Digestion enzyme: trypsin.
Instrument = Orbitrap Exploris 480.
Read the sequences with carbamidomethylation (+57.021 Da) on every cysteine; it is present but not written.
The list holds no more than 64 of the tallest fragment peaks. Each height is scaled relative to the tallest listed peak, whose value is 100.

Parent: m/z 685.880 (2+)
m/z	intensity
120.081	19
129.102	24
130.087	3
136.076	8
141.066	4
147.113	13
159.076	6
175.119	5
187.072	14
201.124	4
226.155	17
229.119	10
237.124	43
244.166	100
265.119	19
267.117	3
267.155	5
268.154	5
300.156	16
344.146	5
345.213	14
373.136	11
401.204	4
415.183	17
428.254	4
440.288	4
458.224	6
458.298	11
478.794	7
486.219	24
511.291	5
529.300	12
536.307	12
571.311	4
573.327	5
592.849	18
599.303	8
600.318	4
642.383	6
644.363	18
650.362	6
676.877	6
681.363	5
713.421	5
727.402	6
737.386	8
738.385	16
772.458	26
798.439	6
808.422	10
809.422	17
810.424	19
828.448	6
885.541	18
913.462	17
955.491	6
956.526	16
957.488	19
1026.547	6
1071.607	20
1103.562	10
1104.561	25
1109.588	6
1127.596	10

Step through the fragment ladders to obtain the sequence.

Precursor m/z 685.880 at 2+ works out to 1369.745 Da neutral mass.

y ladder, starting at 19.018 for water plus a proton, read from the C-terminus:
y1 147.113: +128.095 = K
y2 244.166: +97.053 = P
y3 345.213: +101.047 = T
y4 458.298: +113.085 = L/I
y5 573.327: +115.029 = D
y6 644.363: +71.036 = A
y7 772.458: +128.095 = K
y8 885.541: +113.083 = L/I
y(n) 1071.607: +186.066 = a gap (could be W, or A + D, or E + G, in either order)
What remains between the final y ion and the whole peptide (MH+)? 299.15 = a gap (could be L/I + W, in either order)

The b series is read from the N-terminus and starts from a proton (1.007):
b(n) 187.072: +186.065 = a gap (could be W, or A + D, or E + G, in either order)
b(n) 300.156: +113.084 = L/I
b(n) 415.183: +115.027 = D
b(n) 486.219: +71.036 = A
b(n) 599.303: +113.084 = L/I
b(n) 727.402: +128.099 = K
b(n) 798.439: +71.037 = A
b(n) 913.462: +115.023 = D
b(n) 1026.547: +113.085 = L/I
b(n) 1127.596: +101.049 = T
Taking water and the last b ion from MH+ leaves 225.15 = a gap (could be K + P, in either order)

So far the sequence reads <186.065>LDALKADLTPK, with masses in place of the unread parts. L stands for leucine or isoleucine, which have the same mass.

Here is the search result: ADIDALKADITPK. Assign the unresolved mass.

Gap 186.065 -> AD (186.064)
Total: 1369.745 Da calculated, 1369.745 Da from the precursor.

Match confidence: 99%
Ions assigned:
| m/z | ion |
|---|---|
| 244.166 | y2 |
| 772.458 | y7 |
| 486.219 | b5 |
| 129.102 | y1-H2O |
| 1071.607 | y10 |
| 885.541 | y8 |
| 644.363 | y6 |
| 592.849 | y11++ |
| 913.462 | b9 |
| 226.155 | y2-H2O |
| 415.183 | b4 |
| 300.156 | b3 |
| 187.072 | b2 |
| 345.213 | y3 |
| 147.113 | y1 |
| 536.307 | y10++ |
| 458.298 | y4 |
| 229.119 | int. DI |
| 1127.596 | b11 |
| 599.303 | b6 |
| 478.794 | y9++ |
| 650.362 | y12++ |
| 727.402 | b7 |
| 159.076 | a2 |
| 1109.588 | b11-H2O |
| 798.439 | b8 |
| 1026.547 | b10 |
| 458.224 | a5 |
| 676.877 | parent-H2O++ |
| 344.146 | int. DID |
| 573.327 | y5 |
| 201.124 | int. DI-CO |
| 428.254 | int. DALK |
| 440.288 | y4-H2O |
| 401.204 | int. ADIT |
| 571.311 | a6 |
| 130.087 | y1-NH3 |